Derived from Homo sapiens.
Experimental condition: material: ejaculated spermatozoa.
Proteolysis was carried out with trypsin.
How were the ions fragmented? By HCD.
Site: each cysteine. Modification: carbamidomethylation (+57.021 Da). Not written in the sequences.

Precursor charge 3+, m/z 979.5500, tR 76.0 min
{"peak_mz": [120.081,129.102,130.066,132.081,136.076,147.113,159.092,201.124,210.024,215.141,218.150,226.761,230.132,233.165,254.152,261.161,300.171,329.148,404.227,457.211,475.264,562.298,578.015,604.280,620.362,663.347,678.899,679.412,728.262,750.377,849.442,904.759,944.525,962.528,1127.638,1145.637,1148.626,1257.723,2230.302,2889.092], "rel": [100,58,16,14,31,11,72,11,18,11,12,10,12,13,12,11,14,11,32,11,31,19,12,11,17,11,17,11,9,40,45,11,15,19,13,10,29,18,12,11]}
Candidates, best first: {"KLPMIDFVVTLVATFLWLVSTSAWAK": "99%"}
PTMs: none
Error: -0.1 ppm
Protein: Synaptophysin-like protein 1 (SYPL1, Q16563)
Species: Homo sapiens
Order not shown by the fragments: K1-V8, V9-L11, A13-W17
Explained peaks:
imm F: 120.08
imm W: 159.09
y1-H2O: 129.10
y8: 849.44
y7: 750.38
y3: 404.23
y4: 475.26
y9: 962.53
y5: 562.30
b11: 1257.72
b12^2: 678.90
b11-H2O^2: 620.36
b8: 944.53
LW internal: 300.17
FL-CO internal: 233.17
y2: 218.15
FL internal: 261.16
y1: 147.11
y2-NH3: 201.12
y6: 663.35
PMIDF internal: 604.28
TL internal: 215.14
PMID internal: 457.21